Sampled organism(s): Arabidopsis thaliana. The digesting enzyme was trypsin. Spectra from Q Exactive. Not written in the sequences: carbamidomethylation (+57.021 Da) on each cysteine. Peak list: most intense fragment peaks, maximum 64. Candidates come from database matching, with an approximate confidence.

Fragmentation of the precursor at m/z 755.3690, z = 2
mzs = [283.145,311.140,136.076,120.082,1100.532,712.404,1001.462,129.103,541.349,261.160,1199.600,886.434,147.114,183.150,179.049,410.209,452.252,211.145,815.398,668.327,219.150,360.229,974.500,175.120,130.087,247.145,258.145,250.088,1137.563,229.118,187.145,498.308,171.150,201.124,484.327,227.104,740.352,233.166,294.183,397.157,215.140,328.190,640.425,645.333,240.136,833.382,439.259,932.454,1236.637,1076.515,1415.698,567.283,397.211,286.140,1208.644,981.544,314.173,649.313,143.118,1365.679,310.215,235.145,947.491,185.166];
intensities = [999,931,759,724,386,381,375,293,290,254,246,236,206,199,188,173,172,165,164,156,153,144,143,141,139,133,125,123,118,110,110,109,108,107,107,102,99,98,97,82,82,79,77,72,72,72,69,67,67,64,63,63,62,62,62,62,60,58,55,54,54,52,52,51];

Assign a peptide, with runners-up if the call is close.
#1 YFVVDAFTDSAFK - confident

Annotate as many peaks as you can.
- 147.114: y1
- 294.183: y2
- 452.252: y4
- 567.283: y5
- 668.327: y6
- 815.398: y7
- 886.434: y8
- 1001.462: y9
- 1100.532: y10
- 1199.600: y11
- 311.140: b2
- 410.209: b3
- 129.103: y1-H2O
- 130.087: y1-NH3
- 283.145: a2
- 219.150: int FV-CO
- 247.145: int FV
- 286.140: int VDA
- 314.173: int VVD
- 120.082: imm. F
- 136.076: imm. Y

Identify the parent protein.
Uncharacterized protein (AN1_LOCUS17087, A0A654FLB8), residues 28 to 40 (shared; other genes: 6).